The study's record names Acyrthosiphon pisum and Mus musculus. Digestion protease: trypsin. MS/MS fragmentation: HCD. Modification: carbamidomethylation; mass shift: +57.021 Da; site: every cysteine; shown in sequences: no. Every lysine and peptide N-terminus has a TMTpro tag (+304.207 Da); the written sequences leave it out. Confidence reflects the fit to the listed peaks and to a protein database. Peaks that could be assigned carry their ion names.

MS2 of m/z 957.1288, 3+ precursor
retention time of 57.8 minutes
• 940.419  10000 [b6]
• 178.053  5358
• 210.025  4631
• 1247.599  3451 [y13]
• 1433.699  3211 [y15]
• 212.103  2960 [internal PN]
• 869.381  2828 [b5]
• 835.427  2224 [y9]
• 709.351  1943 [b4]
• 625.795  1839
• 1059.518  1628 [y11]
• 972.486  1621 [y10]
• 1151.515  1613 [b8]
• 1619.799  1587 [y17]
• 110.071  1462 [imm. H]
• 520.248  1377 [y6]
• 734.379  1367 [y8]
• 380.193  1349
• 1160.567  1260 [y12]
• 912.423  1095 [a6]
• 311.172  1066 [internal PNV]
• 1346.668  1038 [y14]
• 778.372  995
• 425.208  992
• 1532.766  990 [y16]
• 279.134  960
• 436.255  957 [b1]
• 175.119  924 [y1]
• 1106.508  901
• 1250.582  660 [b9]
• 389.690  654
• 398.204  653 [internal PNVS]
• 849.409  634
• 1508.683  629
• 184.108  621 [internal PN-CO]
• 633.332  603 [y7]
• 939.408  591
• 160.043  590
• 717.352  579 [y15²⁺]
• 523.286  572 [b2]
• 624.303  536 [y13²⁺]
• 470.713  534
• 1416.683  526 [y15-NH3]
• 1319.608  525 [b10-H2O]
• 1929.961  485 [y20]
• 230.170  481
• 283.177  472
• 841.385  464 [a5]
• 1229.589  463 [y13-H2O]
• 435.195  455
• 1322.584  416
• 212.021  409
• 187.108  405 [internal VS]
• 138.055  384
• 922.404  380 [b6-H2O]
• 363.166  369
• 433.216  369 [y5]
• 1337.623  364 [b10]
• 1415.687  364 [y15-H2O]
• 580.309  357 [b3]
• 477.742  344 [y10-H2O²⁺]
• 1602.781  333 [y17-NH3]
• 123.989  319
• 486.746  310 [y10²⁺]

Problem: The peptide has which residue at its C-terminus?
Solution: It is arginine (R).

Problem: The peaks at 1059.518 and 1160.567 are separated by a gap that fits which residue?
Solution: They sit 101.049 apart, and that matches threonine (T) (residue mass 101.048).

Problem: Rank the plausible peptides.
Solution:
  MSGECAPNVSVSVSTSHTTISGGGSR (0.99)